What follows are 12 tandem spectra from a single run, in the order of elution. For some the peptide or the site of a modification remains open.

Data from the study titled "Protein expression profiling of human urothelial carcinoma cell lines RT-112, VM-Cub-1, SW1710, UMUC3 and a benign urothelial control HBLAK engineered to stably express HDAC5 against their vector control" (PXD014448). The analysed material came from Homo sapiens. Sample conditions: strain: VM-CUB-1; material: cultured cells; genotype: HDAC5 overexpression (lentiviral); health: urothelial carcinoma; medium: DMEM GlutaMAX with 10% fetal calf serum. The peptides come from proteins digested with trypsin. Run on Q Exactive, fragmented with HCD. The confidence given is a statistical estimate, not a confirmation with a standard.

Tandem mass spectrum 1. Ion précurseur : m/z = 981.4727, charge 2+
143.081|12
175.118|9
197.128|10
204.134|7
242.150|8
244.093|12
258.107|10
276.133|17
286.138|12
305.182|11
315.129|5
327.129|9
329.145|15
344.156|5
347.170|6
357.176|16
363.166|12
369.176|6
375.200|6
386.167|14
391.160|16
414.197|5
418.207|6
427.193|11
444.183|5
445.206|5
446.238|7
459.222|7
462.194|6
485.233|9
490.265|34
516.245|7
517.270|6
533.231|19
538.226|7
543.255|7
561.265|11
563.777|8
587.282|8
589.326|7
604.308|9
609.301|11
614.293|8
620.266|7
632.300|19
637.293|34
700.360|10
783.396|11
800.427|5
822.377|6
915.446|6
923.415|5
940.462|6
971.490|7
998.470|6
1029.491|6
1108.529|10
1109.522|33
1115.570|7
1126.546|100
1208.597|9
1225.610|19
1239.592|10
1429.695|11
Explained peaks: nothing assigned
Rank 1: unidentified
Measured neutral mass: 1960.931 Da

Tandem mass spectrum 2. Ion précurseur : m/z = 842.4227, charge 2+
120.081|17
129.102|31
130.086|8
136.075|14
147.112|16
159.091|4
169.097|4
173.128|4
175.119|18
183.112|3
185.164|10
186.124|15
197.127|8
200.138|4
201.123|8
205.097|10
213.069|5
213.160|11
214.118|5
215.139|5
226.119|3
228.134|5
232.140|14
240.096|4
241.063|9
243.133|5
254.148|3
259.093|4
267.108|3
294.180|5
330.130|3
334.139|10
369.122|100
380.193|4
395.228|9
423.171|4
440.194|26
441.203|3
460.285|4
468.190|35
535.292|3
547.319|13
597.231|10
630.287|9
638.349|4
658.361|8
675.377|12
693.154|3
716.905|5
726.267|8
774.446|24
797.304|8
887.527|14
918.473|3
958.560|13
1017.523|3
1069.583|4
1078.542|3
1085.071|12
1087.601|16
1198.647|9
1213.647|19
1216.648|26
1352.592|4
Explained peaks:
mz,ion
147.112,y1 +K
460.285,y4 +GQK
547.319,y5 +S
675.377,y6 +Q
774.446,y7 +V
887.527,y8 +I
958.560,y9 +A
1087.601,y10 +E
1216.648,y11 +E
658.361,y12++ +V
241.063,b2 +C[Pyro-carbamidomethyl]P
369.122,b3 +Q
468.190,b4 +V
597.231,b5 +E
726.267,b6 +E
797.304,b7 +A
129.102,y1-H2O
130.086,y1-NH3
1069.583,y10-H2O
1198.647,y11-H2O
213.069,a2
440.194,a4
185.164,internal IV-CO
200.138,internal QV-CO
213.160,internal IV
226.119,internal PQ
228.134,internal QV
259.093,internal EE
330.130,internal EEA
Rank 1: C[Pyro-carbamidomethyl]PQVEEAIVQSGQKK (75%); alternatively anything else (25%)
Measured neutral mass: 1682.831 Da

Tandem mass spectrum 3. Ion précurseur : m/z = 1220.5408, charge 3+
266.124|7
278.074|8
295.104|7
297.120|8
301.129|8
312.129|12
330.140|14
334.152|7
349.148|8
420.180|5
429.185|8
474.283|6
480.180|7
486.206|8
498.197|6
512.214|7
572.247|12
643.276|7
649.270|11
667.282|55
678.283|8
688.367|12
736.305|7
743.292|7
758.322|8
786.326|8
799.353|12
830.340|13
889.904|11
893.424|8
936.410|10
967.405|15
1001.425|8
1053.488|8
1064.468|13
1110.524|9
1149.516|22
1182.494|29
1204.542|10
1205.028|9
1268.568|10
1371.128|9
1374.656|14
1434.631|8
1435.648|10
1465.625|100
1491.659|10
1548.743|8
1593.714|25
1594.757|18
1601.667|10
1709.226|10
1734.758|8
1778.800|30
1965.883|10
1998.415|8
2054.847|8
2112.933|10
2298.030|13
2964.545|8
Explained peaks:
mz,ion
667.282,y5
830.340,y6 +Y
967.405,y7 +H
1182.494,y9 +SQ
1465.625,y11 +PW
1593.714,y12 +K
1778.800,y14 +GQ
889.904,y14++
2298.030,y18
1149.516,y18++
1434.631,y22++
1491.659,y23++ +N
330.140,b3 +NQS
678.283,b6 +QGY
512.214,y4-H2O
1204.542,y19-H2O++
1205.028,y19-NH3++
1268.568,y20-H2O++
312.129,b3-H2O
498.197,b5-NH3
266.124,internal QH
301.129,internal HY
334.152,internal FW
349.148,internal QGY
429.185,internal NQW
486.206,internal YHQG
799.353,internal PWSQHY
Rank 1: NQSQGYNQWQQGQ[Deamidated]FWGQKPWSQHYHQGYY (60%); alternatively anything else (40%)
Measured neutral mass: 3658.601 Da

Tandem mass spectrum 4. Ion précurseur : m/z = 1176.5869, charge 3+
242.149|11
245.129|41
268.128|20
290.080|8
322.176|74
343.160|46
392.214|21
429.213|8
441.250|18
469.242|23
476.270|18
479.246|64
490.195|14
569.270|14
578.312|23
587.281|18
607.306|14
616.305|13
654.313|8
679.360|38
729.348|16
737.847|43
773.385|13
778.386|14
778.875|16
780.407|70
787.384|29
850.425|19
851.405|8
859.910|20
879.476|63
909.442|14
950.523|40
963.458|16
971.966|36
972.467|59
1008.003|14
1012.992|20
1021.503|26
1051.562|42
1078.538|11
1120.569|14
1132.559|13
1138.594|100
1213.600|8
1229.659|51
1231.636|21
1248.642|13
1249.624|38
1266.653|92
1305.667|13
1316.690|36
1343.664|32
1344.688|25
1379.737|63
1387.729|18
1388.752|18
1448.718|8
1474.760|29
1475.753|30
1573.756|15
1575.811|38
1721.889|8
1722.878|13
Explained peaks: nothing assigned
Rank 1: no peptide assigned
Measured neutral mass: 3526.739 Da

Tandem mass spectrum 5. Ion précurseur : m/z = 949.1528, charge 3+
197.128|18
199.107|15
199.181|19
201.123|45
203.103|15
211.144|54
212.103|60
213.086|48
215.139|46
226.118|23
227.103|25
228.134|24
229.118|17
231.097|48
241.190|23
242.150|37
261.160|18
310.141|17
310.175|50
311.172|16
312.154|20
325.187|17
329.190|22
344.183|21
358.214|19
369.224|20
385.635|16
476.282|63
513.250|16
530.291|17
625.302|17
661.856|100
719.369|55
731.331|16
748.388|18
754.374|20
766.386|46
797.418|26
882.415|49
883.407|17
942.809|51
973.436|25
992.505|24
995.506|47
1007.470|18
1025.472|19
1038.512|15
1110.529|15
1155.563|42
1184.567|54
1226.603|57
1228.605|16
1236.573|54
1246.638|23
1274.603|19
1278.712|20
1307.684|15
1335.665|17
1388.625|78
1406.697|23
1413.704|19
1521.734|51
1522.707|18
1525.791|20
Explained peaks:
mz,ion
476.282,y4
754.374,y6 +YD
883.407,y7 +E
661.856,y11++
719.369,y12++ +D
1406.697,b12
1521.734,b13 +D
1184.567,b20++
1335.665,y23-NH3++
942.809,p-NH3+++
Rank 1: RDYLLLVMEGTDDGRLLEYDTVTR at M+2 (60%); alternatively anything else (40%)
Measured neutral mass: 2844.437 Da (M+2 peak)

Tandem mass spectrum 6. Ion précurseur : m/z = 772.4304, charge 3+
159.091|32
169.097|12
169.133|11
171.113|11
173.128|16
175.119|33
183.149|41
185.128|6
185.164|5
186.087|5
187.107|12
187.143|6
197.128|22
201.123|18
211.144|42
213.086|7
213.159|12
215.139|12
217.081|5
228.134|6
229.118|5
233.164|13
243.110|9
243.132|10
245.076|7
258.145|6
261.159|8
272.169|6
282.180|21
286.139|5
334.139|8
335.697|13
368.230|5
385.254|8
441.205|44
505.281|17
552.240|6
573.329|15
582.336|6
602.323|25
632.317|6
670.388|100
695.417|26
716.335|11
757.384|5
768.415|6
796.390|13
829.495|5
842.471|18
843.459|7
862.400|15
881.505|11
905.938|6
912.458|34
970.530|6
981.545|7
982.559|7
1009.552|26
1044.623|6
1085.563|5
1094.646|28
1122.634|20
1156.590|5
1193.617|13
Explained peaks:
mz,ion
243.110,y2 +SH
441.205,y4 +PT
716.335,y6 +FQ
912.458,y8 +PV
1193.617,y11 +PLA
582.336,b6
695.417,b7 +L
881.505,b8 +W
1009.552,b9 +Q
505.281,b9++
1122.634,b10 +L
552.240,y5-NH3
1094.646,a10
282.180,internal PLA
286.139,internal PTS
159.091,imm W
Rank 1: ASRPGLLWQLPLAPVFQPTSH (90%)
Share of listed intensity explained: 33% | Measured neutral mass: 2314.269 Da

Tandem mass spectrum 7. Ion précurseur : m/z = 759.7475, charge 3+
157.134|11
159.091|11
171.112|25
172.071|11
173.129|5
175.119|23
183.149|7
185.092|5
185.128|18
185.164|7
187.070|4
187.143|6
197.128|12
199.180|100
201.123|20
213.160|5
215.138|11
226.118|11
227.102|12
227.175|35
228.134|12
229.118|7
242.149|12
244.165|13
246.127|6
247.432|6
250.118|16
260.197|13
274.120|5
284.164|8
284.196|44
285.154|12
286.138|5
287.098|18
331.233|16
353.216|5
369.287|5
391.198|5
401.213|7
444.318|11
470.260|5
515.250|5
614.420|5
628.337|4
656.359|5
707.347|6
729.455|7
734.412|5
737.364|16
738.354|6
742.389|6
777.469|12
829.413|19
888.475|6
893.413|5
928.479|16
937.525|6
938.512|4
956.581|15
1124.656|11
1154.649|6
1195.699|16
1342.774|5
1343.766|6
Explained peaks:
mz,ion
260.197,y2 +IK
331.233,y3 +A
444.318,y4 +L
614.420,y6 +AV
729.455,y7 +D
171.112,b1 +[Carbamidomethyl]-I
284.196,b2 +I
1154.649,y11-H2O
Rank 1: [Carbamidomethyl]-IIGINGDFFANMVVDAVLAIK (30%); alternatively anything else (70%)
Measured neutral mass: 2276.221 Da

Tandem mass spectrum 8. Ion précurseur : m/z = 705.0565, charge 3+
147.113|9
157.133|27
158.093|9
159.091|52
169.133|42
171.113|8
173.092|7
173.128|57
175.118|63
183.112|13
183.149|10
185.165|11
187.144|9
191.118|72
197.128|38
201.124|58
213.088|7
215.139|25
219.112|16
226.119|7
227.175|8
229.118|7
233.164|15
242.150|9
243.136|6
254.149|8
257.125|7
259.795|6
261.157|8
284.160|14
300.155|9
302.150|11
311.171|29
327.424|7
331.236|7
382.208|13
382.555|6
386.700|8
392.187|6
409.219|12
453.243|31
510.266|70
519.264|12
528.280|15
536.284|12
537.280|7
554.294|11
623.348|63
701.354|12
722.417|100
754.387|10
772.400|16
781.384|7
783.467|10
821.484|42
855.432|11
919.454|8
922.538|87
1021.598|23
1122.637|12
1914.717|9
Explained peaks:
mz,ion
175.118,y1 +R
409.219,y3 +YA
510.266,y4 +T
623.348,y5 +L
722.417,y6 +V
821.484,y7 +V
922.538,y8 +T
1021.598,y9 +V
219.112,b2 +AF
772.400,b8
158.093,y1-NH3
392.187,y3-NH3
754.387,b8-H2O
191.118,a2
169.133,internal PV-CO
173.092,internal AT
173.128,internal TV-CO
183.112,internal TV-H2O
187.144,internal LT-CO
197.128,internal PV
201.124,internal TV
215.139,internal LT
257.125,internal NAA
311.171,internal PVN
382.208,internal PVNA
453.243,internal PVNAA
554.294,internal PVNAAT
Rank 1: AFPVNAATFATVTVVLTYAR at M+1 (99%)
Share of listed intensity explained: 71% | Measured neutral mass: 2112.148 Da (M+1 peak)

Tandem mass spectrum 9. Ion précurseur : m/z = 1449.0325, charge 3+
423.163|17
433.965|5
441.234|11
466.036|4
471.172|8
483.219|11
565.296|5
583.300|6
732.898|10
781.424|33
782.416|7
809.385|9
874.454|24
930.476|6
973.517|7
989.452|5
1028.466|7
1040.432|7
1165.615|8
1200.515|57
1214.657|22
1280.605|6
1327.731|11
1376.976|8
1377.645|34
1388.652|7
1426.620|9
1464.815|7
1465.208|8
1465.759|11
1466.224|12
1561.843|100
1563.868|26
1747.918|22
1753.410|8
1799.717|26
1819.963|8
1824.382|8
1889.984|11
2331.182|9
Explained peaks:
mz,ion
874.454,y6
973.517,y7 +V
1214.657,y9 +QL
1327.731,y10 +L
1464.815,y11 +H
732.898,y11++
1561.843,y12 +P
781.424,y12++
1747.918,y13 +W
1889.984,y15 +AA
1165.615,y19++
1465.208,y24++
1376.976,y36+++
583.300,b6
565.296,b6-H2O
441.234,internal EPTL
471.172,internal DPEE
483.219,internal PPSSN
Rank 1: TLPPSSNPTGAEFDPEEDEPTLEAAWPHLQLVYEFFLR at M+2 (80%); alternatively TLPPSSN[Deamidated]PTGAEFDPEEDEPTLEAAWPHLQLVYEFFLR at M+1 (10%)
Either deamidation, or the instrument picked a heavier isotope.
Measured neutral mass: 4344.076 Da (M+2 peak)

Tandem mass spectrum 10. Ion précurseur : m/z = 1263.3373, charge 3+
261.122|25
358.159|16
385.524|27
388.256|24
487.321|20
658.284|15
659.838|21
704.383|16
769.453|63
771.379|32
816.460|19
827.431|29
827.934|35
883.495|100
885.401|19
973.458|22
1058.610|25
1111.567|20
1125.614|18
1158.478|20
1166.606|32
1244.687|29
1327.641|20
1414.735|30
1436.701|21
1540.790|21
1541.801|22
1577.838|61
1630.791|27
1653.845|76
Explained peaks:
mz,ion
388.256,y3 +LQK
487.321,y4 +V
1058.610,y9
1244.687,y11 +SV
769.453,b7
883.495,b8 +N
1166.606,b11 +PGE
1540.790,b14 +TC[Carbamidomethyl]L
1653.845,b15 +I
827.431,b15++
358.159,internal IED
658.284,internal PGETC[Carbamidomethyl]L
827.934,b15++ M+1
1541.801,b14 M+1
Rank 1: RLVEGTINPGETC[Carbamidomethyl]LIIEDVVTSGSSVLETVEVLQK at M+3 (90%)
Share of listed intensity explained: 56% | Measured neutral mass: 3786.990 Da (M+3 peak)

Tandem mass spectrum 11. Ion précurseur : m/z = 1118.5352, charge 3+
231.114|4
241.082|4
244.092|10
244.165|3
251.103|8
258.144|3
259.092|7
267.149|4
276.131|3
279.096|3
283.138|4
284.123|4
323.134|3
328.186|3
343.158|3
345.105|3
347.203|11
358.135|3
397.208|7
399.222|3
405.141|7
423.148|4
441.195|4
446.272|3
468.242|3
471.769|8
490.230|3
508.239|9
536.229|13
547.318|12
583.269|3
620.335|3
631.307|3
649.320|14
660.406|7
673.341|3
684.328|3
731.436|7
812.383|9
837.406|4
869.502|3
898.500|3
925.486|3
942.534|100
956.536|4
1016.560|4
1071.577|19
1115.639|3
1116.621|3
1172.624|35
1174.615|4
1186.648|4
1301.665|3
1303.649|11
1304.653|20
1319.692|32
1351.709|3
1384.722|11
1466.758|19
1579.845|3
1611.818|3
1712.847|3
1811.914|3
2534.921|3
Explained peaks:
mz,ion
347.203,y3 +TAR
446.272,y4 +V
547.318,y5 +T
660.406,y6 +L
731.436,y7 +A
942.534,y9 +PN
471.769,y9++
1071.577,y10 +E
1172.624,y11 +T
1319.692,y12 +F
1466.758,y13 +F
1579.845,y14 +L
279.096,b2 +DY
423.148,b4 +SG
536.229,b5 +L
649.320,b6 +L
812.383,b7 +Y
405.141,b4-H2O
631.307,b6-H2O
251.103,a2
508.239,a5
258.144,internal SGL
276.131,internal FQ
283.138,internal PNA
343.158,internal LND
345.105,internal NDD
358.135,internal QGGD
Rank 1: DYSGLLYLNDDFQGGDLFFTEPNALTVTAR at M+1 (50%); alternatively DYSGLLYLN[Deamidated]DDFQGGDLFFTEPNALTVTAR (35%); alternatively DYSGLLYLNDDFQ[Deamidated]GGDLFFTEPNALTVTAR (10%)
Either deamidation, or the instrument picked a heavier isotope.
Measured neutral mass: 3352.584 Da (M+1 peak)

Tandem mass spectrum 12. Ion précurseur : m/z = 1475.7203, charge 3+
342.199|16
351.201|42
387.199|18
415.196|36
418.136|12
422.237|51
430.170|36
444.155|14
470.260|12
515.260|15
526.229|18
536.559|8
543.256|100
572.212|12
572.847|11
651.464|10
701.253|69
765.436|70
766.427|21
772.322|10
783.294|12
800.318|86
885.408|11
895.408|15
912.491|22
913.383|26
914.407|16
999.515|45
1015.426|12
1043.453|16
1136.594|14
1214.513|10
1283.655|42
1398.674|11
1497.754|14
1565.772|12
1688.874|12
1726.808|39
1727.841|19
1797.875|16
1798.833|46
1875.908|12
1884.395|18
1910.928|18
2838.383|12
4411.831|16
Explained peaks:
mz,ion
351.201,y3 +FGK
422.237,y4 +A
765.436,y7 +PFV
912.491,y8 +F
999.515,y9 +S
1136.594,y10 +H
1283.655,y11 +F
1398.674,y12 +D
1497.754,y13 +V
1726.808,y15 +ND
1797.875,y16 +A
1910.928,y17 +L
1884.395,y34++
543.256,b4
1798.833,b15
2838.383,y26-NH3
1875.908,y34-NH3++
526.229,b4-NH3
515.260,a4
342.199,internal EVI
415.196,internal WDI
418.136,internal EC[Carbamidomethyl]Q
430.170,internal QWD
444.155,internal PGEC[Carbamidomethyl]
470.260,internal QEVI
572.212,internal PGEC[Carbamidomethyl]Q
701.253,internal PGEC[Carbamidomethyl]QE
Rank 1: LQWDIPGEC[Carbamidomethyl]QEVIETSLN[Deamidated]TANLLANDVDFHSFPFVAFGK at M+2 (35%); alternatively LQWDIPGEC[Carbamidomethyl]QEVIETSLNTAN[Deamidated]LLANDVDFHSFPFVAFGK at M+2 (30%); alternatively LQWDIPGEC[Carbamidomethyl]QEVIETSLNTANLLANDVDFHSFPFVAFGK at M+3 (15%); alternatively LQWDIPGEC[Carbamidomethyl]Q[Deamidated]EVIETSLNTANLLANDVDFHSFPFVAFGK at M+2 (10%)
Either deamidation, or the instrument picked a heavier isotope.
Measured neutral mass: 4424.139 Da (M+2 peak)